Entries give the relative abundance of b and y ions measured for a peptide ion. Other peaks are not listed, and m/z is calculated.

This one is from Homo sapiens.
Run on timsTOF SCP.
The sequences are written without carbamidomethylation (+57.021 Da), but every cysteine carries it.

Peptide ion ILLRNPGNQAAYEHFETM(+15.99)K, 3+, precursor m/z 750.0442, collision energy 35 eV
294.148 697 y2
395.196 389 y3
503.793 677 b9++
524.238 496 y4
539.312 999 b10++
550.740 704 y8++
586.258 496 y9++
610.404 469 b5
671.307 630 y5
685.806 496 y11++
808.366 422 y6
819.865 912 y14++
878.521 134 b8
937.408 543 y7
977.992 597 b17++
1006.579 396 b9
1100.472 60 y8
1148.653 315 b11
1171.509 657 y9
1242.546 141 y10

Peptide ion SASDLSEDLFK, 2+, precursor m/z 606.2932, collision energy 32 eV
246.108 521 b3
294.181 513 y2
361.135 451 b4
407.265 579 y3
474.219 307 b5
522.292 416 y4
561.251 259 b6
651.335 469 y5
738.367 999 y6
805.321 364 b8
851.451 622 y7
918.405 377 b9
966.478 241 y8
1053.510 456 y9
1124.547 280 y10

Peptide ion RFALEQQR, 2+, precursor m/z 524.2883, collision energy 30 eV
303.178 587 y2
304.177 755 b2
375.214 552 b3
431.236 489 y3
488.298 999 b4
560.279 489 y4
617.341 692 b5
673.363 517 y5
744.400 880 y6
745.399 643 b6
873.458 342 b7
891.468 587 y7

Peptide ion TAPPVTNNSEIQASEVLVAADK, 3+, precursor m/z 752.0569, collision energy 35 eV
404.214 678 y4
466.258 357 y9++
466.266 705 b5
503.282 410 y5
616.366 999 y6
681.357 731 b7
715.435 945 y7
787.407 731 y15++
931.509 205 y9
1002.547 285 y10
1011.474 589 b10

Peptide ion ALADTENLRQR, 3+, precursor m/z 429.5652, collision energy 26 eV
303.178 72 y2
458.752 347 y7++
459.279 99 y3
516.265 270 y8++
551.784 999 y9++
572.363 354 y4
601.283 141 b6
608.326 444 y10++
686.406 186 y5
815.448 166 y6

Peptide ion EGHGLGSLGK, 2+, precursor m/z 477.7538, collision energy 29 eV
317.218 532 y3
381.152 639 b4
404.250 614 y4
461.272 999 y5
574.356 377 y6
631.377 737 y7
638.289 606 b7
808.395 573 b9

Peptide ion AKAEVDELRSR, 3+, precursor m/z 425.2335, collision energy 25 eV
330.693 550 y5++
400.219 315 b4
437.741 639 y7++
502.262 318 y8++
537.781 999 y9++
601.828 582 y10++
775.406 226 y6

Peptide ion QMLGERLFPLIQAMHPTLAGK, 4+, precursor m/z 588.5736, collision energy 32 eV
362.211 742 y7++
373.190 479 b3
388.255 543 y4
463.250 602 y9++
489.303 532 y5
527.279 999 y10++
559.254 456 b5
583.821 689 y11++
586.356 543 y6
640.363 479 y12++
688.890 724 y13++
723.415 374 y7
854.455 631 y8
925.492 333 y9
975.508 473 b8
1053.551 263 y10

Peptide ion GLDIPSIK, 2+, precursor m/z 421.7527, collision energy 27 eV
260.197 567 y2
286.140 385 b3
347.229 446 y3
444.282 999 y4
557.366 291 y5
672.393 798 y6